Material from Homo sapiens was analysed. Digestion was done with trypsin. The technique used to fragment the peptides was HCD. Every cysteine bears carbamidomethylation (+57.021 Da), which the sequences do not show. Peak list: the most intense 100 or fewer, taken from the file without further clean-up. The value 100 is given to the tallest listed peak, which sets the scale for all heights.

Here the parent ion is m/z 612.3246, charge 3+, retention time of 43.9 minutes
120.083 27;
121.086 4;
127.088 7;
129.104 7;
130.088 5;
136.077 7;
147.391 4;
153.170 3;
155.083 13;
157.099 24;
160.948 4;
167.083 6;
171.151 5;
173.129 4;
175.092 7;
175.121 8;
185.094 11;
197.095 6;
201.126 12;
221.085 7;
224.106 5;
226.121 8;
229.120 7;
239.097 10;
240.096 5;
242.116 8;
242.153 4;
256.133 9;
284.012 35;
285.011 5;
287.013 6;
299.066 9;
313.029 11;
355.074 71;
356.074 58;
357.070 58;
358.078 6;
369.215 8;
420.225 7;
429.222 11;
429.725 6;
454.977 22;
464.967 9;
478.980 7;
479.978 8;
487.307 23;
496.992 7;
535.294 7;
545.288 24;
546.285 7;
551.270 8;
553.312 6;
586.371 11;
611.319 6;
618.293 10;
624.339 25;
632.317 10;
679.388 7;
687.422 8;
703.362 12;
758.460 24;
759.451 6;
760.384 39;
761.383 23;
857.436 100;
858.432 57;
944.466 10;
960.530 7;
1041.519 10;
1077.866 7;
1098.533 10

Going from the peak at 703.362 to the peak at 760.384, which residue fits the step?
Observed difference: 57.022. Matching residue: glycine (G). Residue mass: 57.021.

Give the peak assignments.
175.121 = y1 +R, 545.288 = y4 +PSW, 632.317 = y5 +S, 703.362 = y6 +A, 760.384 = y7 +G, 857.436 = y8 +P, 429.222 = y8++, 944.466 = y9 +S, 1041.519 = y10 +P, 1098.533 = y11 +G, 185.094 = b2 +PS, 256.133 = b3 +A, 553.312 = b6 +PSL, 624.339 = b7 +A, 167.083 = b2-H2O, 535.294 = b6-H2O, 960.530 = b11-H2O, 157.099 = a2, 224.106 = internal GPS-H2O, 226.121 = internal PGA, 242.116 = internal GPS, 242.153 = internal ALG, 369.215 = internal APSL, 429.725 = y8++ isotope, 761.383 = y7 isotope, 858.432 = y8 isotope

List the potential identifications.
PSAPSLALGPSPGASPSWR (prob. 0.99)

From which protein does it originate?
Forkhead box protein P3 (FOXP3, Q9BZS1), residues 9 to 27.

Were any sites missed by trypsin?
The peptide contains none.